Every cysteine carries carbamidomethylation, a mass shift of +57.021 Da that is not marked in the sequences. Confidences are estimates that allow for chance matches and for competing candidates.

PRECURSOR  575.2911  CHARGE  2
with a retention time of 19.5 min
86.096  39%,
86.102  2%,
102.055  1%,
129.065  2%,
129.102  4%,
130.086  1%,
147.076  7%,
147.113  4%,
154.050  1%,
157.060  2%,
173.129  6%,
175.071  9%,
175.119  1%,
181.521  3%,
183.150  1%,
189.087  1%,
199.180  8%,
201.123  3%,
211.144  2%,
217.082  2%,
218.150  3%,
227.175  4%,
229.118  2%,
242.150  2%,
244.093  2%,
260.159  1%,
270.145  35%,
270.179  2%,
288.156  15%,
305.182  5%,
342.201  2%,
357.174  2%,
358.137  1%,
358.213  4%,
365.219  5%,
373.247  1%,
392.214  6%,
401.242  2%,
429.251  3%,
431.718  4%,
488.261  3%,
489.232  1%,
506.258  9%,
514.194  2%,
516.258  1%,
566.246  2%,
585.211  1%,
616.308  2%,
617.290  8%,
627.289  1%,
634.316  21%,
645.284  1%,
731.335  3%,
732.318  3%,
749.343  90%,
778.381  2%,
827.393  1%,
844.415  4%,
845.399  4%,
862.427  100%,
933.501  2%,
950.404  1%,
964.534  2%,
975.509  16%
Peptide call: SSILDQNSSAK
Reliability: 99%
Modified residues: none; Mass error: +0.3 ppm; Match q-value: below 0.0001; Species: Toxoplasma gondii; Precursor neutral mass: 1148.568 Da
Fragment matches: 86.096: Imm-L/I, 129.102: y1-H2O, 130.086: y1-NH3, 147.076: a2, 147.113: y1, 157.060: b2-H2O, 175.071: b2, 199.180: internal IL-CO, 201.123: y2-NH3, 218.150: y2, 227.175: internal IL, 229.118: internal LD, 244.093: internal DQ, 260.159: a3, 270.145: b3-H2O, 288.156: b3, 305.182: y3, 342.201: internal ILD, 358.137: internal DQN, 373.247: a4, 392.214: y4, 401.242: b4, 431.718: y8²⁺, 488.261: y9²⁺, 489.232: y5-NH3, 506.258: y5, 616.308: y6-H2O, 617.290: y6-NH3, 634.316: y6, 731.335: y7-H2O, 732.318: y7-NH3, 749.343: y7, 827.393: b8-H2O, 844.415: y8-H2O, 845.399: b8, 862.427: y8, 975.509: y9

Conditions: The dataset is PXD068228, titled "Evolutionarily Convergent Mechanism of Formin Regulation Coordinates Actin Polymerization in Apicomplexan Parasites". The sample analysed here came from Toxoplasma gondii ME49. Sample conditions: strain: ME49; extract: in-gel tryptic digest. The peptides result from digestion with trypsin. Recorded on Orbitrap Eclipse.